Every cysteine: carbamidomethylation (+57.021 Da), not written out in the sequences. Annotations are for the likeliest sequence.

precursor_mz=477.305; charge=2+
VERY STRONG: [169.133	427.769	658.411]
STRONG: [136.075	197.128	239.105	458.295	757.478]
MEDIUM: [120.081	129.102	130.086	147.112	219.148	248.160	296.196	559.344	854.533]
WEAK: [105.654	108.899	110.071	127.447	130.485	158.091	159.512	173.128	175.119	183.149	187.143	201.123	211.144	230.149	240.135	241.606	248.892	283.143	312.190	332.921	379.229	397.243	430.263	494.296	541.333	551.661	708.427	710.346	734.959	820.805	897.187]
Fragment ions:
y1 +K	147.112
y2 +T	248.160
y4 +PI	458.295
y5 +T	559.344
y6 +V	658.411
y7 +V	757.478
y8 +P	854.533
y8^2	427.769
b2 +VP	197.128
b3 +V	296.196
y1-18	129.102
y1-17	130.086
y2-18	230.149
y5-18	541.333
a2	169.133
int(VT-28)	173.128
int(PI-28)	183.149
int(VT)	201.123
int(PI)	211.144
int(TPI)	312.190
int(PVVT)	397.243
int(PVVTP)	494.296
Plausible peptides:
  VPVVTPITK (99%)
Intensity explained: 75%; Cleavages seen: 7 of 8

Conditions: The sample: organism: Arabidopsis thaliana; strain: Col-0; material: purified chloroplasts from rosette leaves; time: about 9 weeks after sowing; medium: potting mix, short day (10 h light); extract: PreOmics iST lysis, S-trap tryptic digest. Proteins were subjected to digestion with trypsin. Acquired on Q Exactive HF with HCD.